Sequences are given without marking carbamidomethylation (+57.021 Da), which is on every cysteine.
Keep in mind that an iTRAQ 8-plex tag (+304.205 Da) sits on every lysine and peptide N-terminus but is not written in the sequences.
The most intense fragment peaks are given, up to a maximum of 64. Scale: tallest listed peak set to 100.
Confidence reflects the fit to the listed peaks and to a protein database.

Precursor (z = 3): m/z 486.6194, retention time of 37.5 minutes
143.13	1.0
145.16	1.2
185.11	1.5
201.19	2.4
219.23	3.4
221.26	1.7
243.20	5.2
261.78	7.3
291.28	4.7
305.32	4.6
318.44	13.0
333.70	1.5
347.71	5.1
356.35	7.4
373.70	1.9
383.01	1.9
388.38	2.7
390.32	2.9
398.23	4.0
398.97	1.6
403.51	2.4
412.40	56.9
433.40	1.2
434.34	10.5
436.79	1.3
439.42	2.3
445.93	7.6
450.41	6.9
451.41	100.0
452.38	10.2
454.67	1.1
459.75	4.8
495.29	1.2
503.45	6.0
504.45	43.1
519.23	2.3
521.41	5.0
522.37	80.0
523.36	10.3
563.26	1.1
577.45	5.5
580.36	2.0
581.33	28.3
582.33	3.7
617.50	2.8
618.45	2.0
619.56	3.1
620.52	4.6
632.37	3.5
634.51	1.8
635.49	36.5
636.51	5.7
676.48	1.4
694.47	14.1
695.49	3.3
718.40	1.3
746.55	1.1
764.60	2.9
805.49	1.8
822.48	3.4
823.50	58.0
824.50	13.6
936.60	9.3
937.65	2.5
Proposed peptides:
1. EM[+15.9949]LELAK - 99%
Modifications: oxidation on M2
Precursor mass error: -3.9 ppm
Cleavages seen: 6 of 6
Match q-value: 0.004
Neutral mass: 1456.836 Da
Peak identities: 261.78 is y2(2+), 318.44 is y3(2+), 412.40 is b4(2+), 434.34 is b1, 439.42 is y5(2+), 451.41 is y1, 452.38 is y1 M+1, 504.45 is b6(2+) or y2-H2O, 522.37 is y2, 523.36 is y2 M+1, 581.33 is b2, 582.33 is b2 M+1, 617.50 is y3-H2O, 635.49 is y3, 636.51 is y3 M+1, 694.47 is b3, 695.49 is b3 M+1, 764.60 is y4, 823.50 is b4, 824.50 is b4 M+1, 936.60 is b5, 937.65 is b5 M+1

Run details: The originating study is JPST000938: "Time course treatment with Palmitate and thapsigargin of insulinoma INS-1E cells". The sample under study is from Rattus rattus. Sample conditions: material: INS-1E insulinoma cells; strain: INS-1E. Protease for the digest: trypsin. Acquisition: CID on LTQ Orbitrap Velos. MS2 resolution: low (0.5 m/z tolerance).